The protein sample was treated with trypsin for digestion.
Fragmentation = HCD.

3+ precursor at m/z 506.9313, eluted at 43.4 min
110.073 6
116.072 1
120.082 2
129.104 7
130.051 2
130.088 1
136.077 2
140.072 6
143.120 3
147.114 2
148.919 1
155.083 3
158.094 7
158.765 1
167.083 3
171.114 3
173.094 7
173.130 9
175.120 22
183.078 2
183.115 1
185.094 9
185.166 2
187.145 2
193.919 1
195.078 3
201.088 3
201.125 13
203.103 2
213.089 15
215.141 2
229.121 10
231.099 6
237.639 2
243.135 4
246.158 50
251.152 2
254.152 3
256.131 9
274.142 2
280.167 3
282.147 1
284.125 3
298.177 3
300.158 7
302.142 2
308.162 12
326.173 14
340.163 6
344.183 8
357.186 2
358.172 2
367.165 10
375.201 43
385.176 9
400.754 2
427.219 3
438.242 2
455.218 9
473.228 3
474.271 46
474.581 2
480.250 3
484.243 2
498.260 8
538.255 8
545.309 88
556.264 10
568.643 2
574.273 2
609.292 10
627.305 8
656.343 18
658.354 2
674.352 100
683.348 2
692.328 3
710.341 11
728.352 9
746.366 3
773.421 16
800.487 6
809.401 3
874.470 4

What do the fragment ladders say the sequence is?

The precursor is at m/z 506.9313, its charge is 3+, and its neutral mass is 1517.772 Da.

y series, read from the C-terminus, beginning at water plus a proton (19.018):
y1 175.120: +156.102 = R
y2 246.158: +71.038 = A
y3 375.201: +129.043 = E
y4 474.271: +99.070 = V
y5 545.309: +71.038 = A
y6 674.352: +129.043 = E
y7 773.421: +99.069 = V
y8 874.470: +101.049 = T
Subtracting the last y ion from MH+: 644.31 = a gap that this step does not resolve

b series, reading in from the N-terminus, initial value a proton (1.007):
b2 231.099: +230.092 = possibly E + T, or M + V
b3 344.183: +113.084 = L/I
b4 473.228: +129.045 = E
b5 574.273: +101.045 = T
b7 746.366: +172.093 = possibly A + T

Across the two ladders, b 574.273 to the complement of y 874.470: 71.04 = A

Partial sequence: [230.092 Da]LETATVEAVEAR. Leu and Ile weigh the same, so both are written L.

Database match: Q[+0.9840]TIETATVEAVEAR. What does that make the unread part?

230.092 = Q[+0.9840]T (calculated 230.090)
Whole peptide: calculated 1517.757 Da, measured 1517.772.

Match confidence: 99%
Annotation: 175.120: y1; 246.158: y2; 375.201: y3; 474.271: y4; 237.639: y4++; 545.309: y5; 674.352: y6; 773.421: y7; 874.470: y8; 231.099: b2; 344.183: b3; 473.228: b4; 574.273: b5; 746.366: b7; 158.094: y1-NH3; 358.172: y3-NH3; 656.343: y6-H2O; 213.089: b2-H2O; 326.173: b3-H2O; 455.218: b4-H2O; 556.264: b5-H2O; 627.305: b6-H2O; 728.352: b7-H2O; 203.103: a2; 143.120: int AV-CO; 155.083: int TA-H2O; 171.114: int AV; 173.094: int TA; 173.130: int TV-CO; 183.078: int EA-H2O; 183.115: int TV-H2O; 187.145: int TI-CO; 201.088: int EA; 201.125: int TV; 215.141: int TI; 229.121: int VE; 243.135: int IE; 256.131: int TAT-H2O; 274.142: int TAT; 282.147: int VEA-H2O; 300.158: int VEA